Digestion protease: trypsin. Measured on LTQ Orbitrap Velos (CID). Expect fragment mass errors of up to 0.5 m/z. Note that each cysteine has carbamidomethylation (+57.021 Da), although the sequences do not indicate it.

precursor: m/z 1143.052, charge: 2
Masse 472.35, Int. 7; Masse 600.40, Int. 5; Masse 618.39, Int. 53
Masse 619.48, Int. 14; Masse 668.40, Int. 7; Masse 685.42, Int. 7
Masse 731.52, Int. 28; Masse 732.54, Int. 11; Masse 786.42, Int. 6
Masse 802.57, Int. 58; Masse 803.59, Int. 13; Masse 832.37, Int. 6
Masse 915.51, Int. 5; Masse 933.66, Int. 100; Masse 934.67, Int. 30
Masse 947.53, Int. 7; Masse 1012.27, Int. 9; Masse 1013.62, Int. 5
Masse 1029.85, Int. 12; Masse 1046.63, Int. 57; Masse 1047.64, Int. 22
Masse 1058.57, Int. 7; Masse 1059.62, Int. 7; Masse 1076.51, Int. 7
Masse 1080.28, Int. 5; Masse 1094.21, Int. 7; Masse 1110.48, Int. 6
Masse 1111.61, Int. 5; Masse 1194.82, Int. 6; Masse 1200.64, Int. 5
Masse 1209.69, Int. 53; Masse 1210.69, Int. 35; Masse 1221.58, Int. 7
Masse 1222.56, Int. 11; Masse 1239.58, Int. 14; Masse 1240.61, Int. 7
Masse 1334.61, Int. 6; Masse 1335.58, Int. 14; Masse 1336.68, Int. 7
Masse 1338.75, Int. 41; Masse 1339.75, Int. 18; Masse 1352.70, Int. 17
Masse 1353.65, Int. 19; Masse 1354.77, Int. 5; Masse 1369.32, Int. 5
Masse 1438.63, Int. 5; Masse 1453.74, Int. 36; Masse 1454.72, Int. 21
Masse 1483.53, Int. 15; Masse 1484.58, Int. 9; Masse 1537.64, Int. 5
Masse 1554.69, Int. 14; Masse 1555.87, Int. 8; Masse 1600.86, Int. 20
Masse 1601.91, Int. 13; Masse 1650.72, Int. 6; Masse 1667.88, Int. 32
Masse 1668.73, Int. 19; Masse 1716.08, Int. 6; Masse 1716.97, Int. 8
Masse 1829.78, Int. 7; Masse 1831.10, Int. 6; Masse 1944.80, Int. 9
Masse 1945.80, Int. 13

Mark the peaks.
[(618.39, "y5"), (731.52, "y6 +I"), (802.57, "y7 +A"), (933.66, "y8 +M"), (1046.63, "y9 +I"), (1209.69, "y10 +Y"), (1338.75, "y11 +E"), (1453.74, "y12 +D"), (1600.86, "y13 +F"), (1829.78, "y15 +ND"), (1944.80, "y16 +S[Formyl]"), (1029.85, "y17 2+ +L"), (685.42, "b6"), (832.37, "b7 +F"), (947.53, "b8 +D"), (1076.51, "b9 +E"), (1239.58, "b10 +Y"), (1352.70, "b11 +I"), (1554.69, "b13 +MA"), (1667.88, "b14 +I"), (472.35, "y4-NH3"), (600.40, "y5-H2O"), (668.40, "b6-NH3"), (1058.57, "b9-H2O"), (1221.58, "b10-H2O"), (1222.56, "b10-NH3"), (1334.61, "b11-H2O"), (1335.58, "b11-NH3"), (1537.64, "b13-NH3"), (1650.72, "b14-NH3"), (619.48, "y5 iso1"), (732.54, "y6 iso1"), (803.59, "y7 iso1"), (934.67, "y8 iso1"), (1047.64, "y9 iso1"), (1210.69, "y10 iso1"), (1240.61, "b10 iso1"), (1336.68, "b11-NH3 iso1"), (1339.75, "y11 iso1"), (1454.72, "y12 iso1"), (1555.87, "b13 iso1"), (1601.91, "y13 iso1"), (1668.73, "b14 iso1"), (1945.80, "y16 iso1")]

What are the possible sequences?
VQLS[Formyl]NDFDEYIMAIEQTIK
ID confidence: 85%
Alternatives: n/a